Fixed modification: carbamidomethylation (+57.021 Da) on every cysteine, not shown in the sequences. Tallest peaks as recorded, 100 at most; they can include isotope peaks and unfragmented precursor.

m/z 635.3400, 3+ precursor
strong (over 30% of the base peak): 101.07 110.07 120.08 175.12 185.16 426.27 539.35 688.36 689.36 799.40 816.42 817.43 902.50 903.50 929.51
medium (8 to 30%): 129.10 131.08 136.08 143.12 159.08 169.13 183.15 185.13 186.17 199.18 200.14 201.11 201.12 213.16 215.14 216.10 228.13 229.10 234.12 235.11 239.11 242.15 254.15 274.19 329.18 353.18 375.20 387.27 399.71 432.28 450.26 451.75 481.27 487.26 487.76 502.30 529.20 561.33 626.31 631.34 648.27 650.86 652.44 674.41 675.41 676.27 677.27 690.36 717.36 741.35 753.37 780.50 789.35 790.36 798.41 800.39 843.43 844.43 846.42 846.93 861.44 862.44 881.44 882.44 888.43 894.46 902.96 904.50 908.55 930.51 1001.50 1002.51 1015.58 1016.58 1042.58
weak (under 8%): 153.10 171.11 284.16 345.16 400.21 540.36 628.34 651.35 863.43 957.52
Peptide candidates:
1. GTLGGLFSQILQGEDIVR picked at isotope +1, strong, 90%
PTMs: none; Chemical formula: C84H139N23O27; Cleavages seen: 11 of 17; Measured neutral mass: 1902.998 Da (M+1 peak); Order taken from the database: G1-T2, L3-G4, G5-Q9
Assignments: immonium Q at 101.07; immonium F at 120.08; a2 at 131.08; b2 at 159.08; y1 at 175.12; int LGG at 228.13; b3-18 at 254.15; y2 at 274.19; b4 at 329.18; int GGLF at 375.20; y3 at 387.27; y7-18^2+ at 399.71; y7-18^2+ isotope at 400.21; b6-18 at 481.27; y4 at 502.30; b7-18 at 628.34; y5 at 631.34; y6 at 688.36; y6 isotope at 689.36; y6 2nd isotope at 690.36; y7-18 at 798.41; y7-17 at 799.40; y7 at 816.42; y7 isotope at 817.43; b9-18 at 843.43; b9-18 isotope at 844.43; y8 at 929.51; y8 isotope at 930.51; y9 at 1042.58

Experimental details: The sample is from Homo sapiens. The sample: material: prostate tissue, formalin-fixed paraffin-embedded; method: Super-SILAC spike-in standard, SAX fractionation, Q Exactive; extract: whole cell protein extract, FASP digest. Enzymatic digestion was performed using trypsin. Fragmentation type: HCD.